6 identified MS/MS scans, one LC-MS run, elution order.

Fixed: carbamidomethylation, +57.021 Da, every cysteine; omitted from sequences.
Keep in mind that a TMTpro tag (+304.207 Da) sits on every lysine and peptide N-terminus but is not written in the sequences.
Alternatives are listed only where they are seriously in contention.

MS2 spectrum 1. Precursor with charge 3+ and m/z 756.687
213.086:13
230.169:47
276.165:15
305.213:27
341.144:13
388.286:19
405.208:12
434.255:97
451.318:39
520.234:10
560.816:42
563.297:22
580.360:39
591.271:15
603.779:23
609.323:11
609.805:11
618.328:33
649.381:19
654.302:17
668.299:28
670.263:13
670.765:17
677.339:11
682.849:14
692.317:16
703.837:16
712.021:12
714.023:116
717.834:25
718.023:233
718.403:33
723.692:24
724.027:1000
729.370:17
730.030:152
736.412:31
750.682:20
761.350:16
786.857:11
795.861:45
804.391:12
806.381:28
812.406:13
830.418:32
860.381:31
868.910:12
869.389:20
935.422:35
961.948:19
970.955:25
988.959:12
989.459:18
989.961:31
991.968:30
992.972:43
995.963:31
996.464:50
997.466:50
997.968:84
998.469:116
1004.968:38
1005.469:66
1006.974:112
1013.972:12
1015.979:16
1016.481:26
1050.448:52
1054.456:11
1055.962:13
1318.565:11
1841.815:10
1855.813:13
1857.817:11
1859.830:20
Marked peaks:
y_1 +K 451.318
y_2 +E 580.360
y_7^2 609.805
b_1 +E 434.255
b_2 +E 563.297
b_3 +N 677.339
b_4 +E 806.381
b_5 +E 935.422
b_6 +D 1050.448
b_7^2 +R 603.779
b_8^2 +E 668.299
b_9^2 +V 717.834
b_10^2 +S 761.350
y_3-H3PO4 649.381
y_4-H3PO4 736.412
y_7-H3PO4^2 560.816
y_8-H3PO4^2 618.328
y_9-H3PO4^2 682.849
y_11-H3PO4^2 804.391
y_12-H3PO4^2 868.910
b_8-NH3 1318.565
b_11-H3PO4^2 795.861
b_12-H3PO4^2 860.381
precursor-H3PO4^3 724.027
precursor-H2O^3 750.682
tag ion 305.213
Peptide: EENEEDREVSS(ph)EK
Confidence in the match: high, 90%
Lower-ranked matches: EENEEDREVS(ph)SEK - very low, 10%
Same sequence; the site is what is uncertain.

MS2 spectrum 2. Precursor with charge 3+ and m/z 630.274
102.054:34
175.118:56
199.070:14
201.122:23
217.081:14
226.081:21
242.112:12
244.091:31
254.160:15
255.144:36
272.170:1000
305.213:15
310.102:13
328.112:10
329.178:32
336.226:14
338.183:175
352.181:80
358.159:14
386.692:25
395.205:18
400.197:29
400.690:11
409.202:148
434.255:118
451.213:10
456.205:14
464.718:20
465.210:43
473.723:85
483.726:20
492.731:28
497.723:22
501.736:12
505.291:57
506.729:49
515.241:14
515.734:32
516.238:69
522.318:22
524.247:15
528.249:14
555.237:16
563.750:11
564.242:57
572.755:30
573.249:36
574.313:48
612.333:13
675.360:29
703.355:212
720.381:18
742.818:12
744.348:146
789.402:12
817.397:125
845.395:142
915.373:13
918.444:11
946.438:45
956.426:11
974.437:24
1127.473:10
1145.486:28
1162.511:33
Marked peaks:
y_1 +R 175.118
y_2 +P 272.170
y_4 +ED 516.238
y_6 +DI 744.348
y_7 +T 845.395
y_8 +E 974.437
b_1 +E 434.255
b_2 +A 505.291
b_5 +S(ph)EN 915.373
y_2-H2O 254.160
y_2-NH3 255.144
y_8-H2O 956.426
b_3-H3PO4 574.313
b_4-H3PO4 703.355
b_5-H3PO4 817.397
b_6-H3PO4 946.438
b_8-H3PO4 1162.511
internal TD-H2O 199.070
internal TD 217.081
internal EN-H2O 226.081
internal EN 244.091
internal DIE 358.159
immonium E 102.054
tag ion 305.213
Peptide: EAS(ph)ENETDIEDPR
Confidence in the match: very high, 99%

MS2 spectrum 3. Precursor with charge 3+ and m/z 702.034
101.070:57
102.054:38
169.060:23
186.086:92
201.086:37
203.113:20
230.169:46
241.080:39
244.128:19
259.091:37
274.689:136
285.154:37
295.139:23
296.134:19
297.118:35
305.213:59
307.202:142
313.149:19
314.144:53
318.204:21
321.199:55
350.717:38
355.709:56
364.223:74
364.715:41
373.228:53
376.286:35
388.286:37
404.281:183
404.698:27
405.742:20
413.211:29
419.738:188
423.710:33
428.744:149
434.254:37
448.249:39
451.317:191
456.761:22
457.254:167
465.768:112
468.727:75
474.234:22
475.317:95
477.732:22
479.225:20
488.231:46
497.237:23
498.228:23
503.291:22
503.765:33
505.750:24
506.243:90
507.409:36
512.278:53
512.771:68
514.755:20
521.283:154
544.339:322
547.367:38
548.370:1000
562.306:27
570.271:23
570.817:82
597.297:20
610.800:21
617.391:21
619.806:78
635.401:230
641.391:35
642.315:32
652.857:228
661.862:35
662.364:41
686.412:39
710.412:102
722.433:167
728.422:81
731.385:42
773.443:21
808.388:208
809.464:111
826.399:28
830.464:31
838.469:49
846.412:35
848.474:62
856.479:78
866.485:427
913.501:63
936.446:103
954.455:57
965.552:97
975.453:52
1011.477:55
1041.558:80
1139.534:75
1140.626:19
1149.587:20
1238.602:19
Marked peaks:
y_1 +K 451.317
y_2 +P 548.370
y_2^2 274.689
y_3 +S 635.401
y_3^2 318.204
y_4 +S 722.433
y_5 +S 809.464
y_6 +G 866.485
y_7 +V 965.552
b_1 +V 404.281
b_2 +A 475.317
b_3 +S(ph) 642.315
b_5 +PS 826.399
b_6 +Q 954.455
b_7 +G 1011.477
b_8 +Q 1139.534
b_9 +V 1238.602
y_3-H2O 617.391
y_6-H2O 848.474
b_3-H3PO4 544.339
b_4-H3PO4 641.391
b_5-H3PO4 728.422
b_5-H2O 808.388
b_6-H3PO4 856.479
b_6-H2O 936.446
b_7-H3PO4 913.501
b_8-H3PO4 1041.558
b_9-H3PO4 1140.626
a_1 376.286
internal QG 186.086
internal VGS 244.128
internal GQV 285.154
internal PSQ-H2O 295.139
internal PSQ 313.149
internal QGQ 314.144
internal QGQV 413.211
internal PSQGQ 498.228
internal PSQGQV 597.297
immonium Q 101.070
tag ion 305.213
Peptide: VAS(ph)PSQGQVGSSSPK
Confidence in the match: very high, 99%

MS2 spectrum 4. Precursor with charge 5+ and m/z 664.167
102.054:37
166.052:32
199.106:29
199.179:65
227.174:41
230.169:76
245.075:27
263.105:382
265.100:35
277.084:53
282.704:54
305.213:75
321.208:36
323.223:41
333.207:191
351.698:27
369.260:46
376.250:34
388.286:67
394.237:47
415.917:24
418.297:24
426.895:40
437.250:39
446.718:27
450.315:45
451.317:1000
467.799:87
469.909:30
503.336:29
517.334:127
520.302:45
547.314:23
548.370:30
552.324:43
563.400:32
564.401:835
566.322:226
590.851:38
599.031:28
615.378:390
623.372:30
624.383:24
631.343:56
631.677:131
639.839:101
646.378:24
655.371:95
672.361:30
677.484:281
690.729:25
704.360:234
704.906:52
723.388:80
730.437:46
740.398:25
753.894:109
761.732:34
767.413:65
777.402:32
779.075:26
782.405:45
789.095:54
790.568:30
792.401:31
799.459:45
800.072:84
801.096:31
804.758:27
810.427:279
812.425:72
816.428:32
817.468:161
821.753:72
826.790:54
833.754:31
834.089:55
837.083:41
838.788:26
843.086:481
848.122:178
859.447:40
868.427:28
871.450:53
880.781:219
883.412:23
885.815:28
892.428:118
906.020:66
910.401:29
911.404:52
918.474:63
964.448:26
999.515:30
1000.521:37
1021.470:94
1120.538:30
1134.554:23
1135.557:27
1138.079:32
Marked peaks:
y_1 +K 451.317
y_2 +L 564.401
y_2^2 282.704
y_3 +I 677.484
y_4 +I 790.568
y_11^2 906.020
b_1^2 +K 369.260
b_4^2 +S(ph)QV 566.322
b_5^2 +M(ox) 639.839
b_6^2 +E 704.360
b_7^2 +V 753.894
b_8^2 +G 782.405
b_10^2 +GD 868.427
b_11^3 +K 723.388
b_12^3 +D 761.732
b_13^3 +D 800.072
b_14^3 +E 843.086
b_15^3 +I 880.781
b_16^3 +I 918.474
b_3-H3PO4^2 467.799
b_4-H3PO4^2 517.334
b_5-H3PO4^2 590.851
b_6-H3PO4^2 655.371
b_7-H3PO4^2 704.906
internal II-CO 199.179
internal II 227.174
internal DE 245.075
internal M(ox)E 277.084
internal KDDE 792.401
immonium E 102.054
tag ion 305.213
Peptide: KS(ph)QVM(ox)EVGGDKDDEIILK
Confidence in the match: high, 95%

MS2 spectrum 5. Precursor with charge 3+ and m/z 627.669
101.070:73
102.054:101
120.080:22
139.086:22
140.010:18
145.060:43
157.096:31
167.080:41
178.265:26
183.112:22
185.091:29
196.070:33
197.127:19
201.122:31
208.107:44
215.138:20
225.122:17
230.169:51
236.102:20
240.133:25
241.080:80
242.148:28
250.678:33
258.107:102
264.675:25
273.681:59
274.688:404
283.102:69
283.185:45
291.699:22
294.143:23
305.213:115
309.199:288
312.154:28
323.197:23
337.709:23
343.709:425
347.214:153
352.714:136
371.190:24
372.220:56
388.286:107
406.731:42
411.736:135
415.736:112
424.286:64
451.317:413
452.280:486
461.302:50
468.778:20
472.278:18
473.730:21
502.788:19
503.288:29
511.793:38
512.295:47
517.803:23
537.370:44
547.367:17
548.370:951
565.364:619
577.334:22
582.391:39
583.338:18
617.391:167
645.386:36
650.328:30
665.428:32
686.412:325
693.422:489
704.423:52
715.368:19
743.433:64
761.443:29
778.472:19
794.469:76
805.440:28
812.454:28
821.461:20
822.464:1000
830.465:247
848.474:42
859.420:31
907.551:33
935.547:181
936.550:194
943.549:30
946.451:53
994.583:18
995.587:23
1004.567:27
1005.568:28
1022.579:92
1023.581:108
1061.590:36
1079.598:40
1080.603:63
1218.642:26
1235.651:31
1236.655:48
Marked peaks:
y_1 +K 451.317
y_2 +P 548.370
y_2^2 274.688
y_3 +S(ph) 715.368
y_5 +GS 859.420
y_6 +S 946.451
y_6^2 473.730
b_1 +F 452.280
b_2 +I 565.364
b_3 +Q 693.422
b_4 +E 822.464
b_5 +L 935.547
b_6 +S 1022.579
b_7 +G 1079.598
y_3-H3PO4 617.391
y_3-H3PO4^2 309.199
y_4-H3PO4 704.423
y_4-H3PO4^2 352.714
y_5-H3PO4 761.443
y_6-H3PO4 848.474
b_4-NH3 805.440
b_6-H2O 1004.567
b_7-H2O 1061.590
b_9-H3PO4 1235.651
a_1 424.286
a_2 537.370
a_3 665.428
a_4 794.469
a_5 907.551
a_6 994.583
internal SG 145.060
internal LS-H2O 183.112
internal LS 201.122
internal IQ 242.148
internal QE 258.107
internal IQE 371.190
immonium Q 101.070
immonium E 102.054
immonium F 120.080
tag ion 305.213
b_5+i 936.550
b_6-H2O+i 1005.568
b_6+i 1023.581
Peptide: FIQELSGSS(ph)PK
Confidence in the match: very high, 99%

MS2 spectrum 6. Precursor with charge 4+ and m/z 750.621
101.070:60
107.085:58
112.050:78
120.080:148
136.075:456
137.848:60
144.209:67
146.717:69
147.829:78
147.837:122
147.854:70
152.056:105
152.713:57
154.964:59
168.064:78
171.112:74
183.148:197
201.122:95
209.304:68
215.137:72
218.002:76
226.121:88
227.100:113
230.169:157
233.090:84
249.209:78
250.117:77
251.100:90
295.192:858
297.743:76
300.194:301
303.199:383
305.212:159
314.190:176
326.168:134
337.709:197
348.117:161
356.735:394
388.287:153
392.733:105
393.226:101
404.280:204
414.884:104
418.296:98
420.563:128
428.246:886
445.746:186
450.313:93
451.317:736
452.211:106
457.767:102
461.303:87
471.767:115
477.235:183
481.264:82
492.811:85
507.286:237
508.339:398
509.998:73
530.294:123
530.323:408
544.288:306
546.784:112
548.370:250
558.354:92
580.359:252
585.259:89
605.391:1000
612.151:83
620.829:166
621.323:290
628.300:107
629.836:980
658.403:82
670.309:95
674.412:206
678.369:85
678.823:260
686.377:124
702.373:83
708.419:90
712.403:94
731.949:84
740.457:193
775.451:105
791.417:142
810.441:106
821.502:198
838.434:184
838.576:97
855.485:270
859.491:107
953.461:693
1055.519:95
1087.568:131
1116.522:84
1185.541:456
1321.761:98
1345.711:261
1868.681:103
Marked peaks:
y_1 +K 451.317
y_2 +G 508.339
y_3 +P 605.391
y_3^2 303.199
y_10^2 678.823
b_1 +V 404.280
b_2 +G 461.303
b_3 +S(ph) 628.300
b_5 +PL 838.434
b_6 +D 953.461
b_7 +Y 1116.522
y_4-H3PO4 674.412
y_4-H3PO4^2 337.709
y_6-H3PO4 859.491
y_10-H3PO4^2 629.836
y_10-NH3^2 670.309
y_11-H3PO4^2 686.377
b_3-H3PO4 530.323
b_5-H3PO4 740.457
b_6-H3PO4 855.485
b_8-H2O 1185.541
a_5 810.441
internal SL 201.122
internal YS-H2O 233.090
internal YS 251.100
internal PLD 326.168
internal PSTNGQ 585.259
immonium Q 101.070
immonium Y 136.075
tag ion 305.212
Peptide: VGS(ph)PLDYSLVDLPSTNGQS(ph)PGK
Confidence in the match: very high, 99%

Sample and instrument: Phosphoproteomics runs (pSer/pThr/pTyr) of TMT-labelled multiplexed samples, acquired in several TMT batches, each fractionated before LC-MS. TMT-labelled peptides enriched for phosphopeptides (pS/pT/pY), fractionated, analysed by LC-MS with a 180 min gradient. Sample details: fraction: 1. Protein cleavage by trypsin. Fragmentation was done with HCD.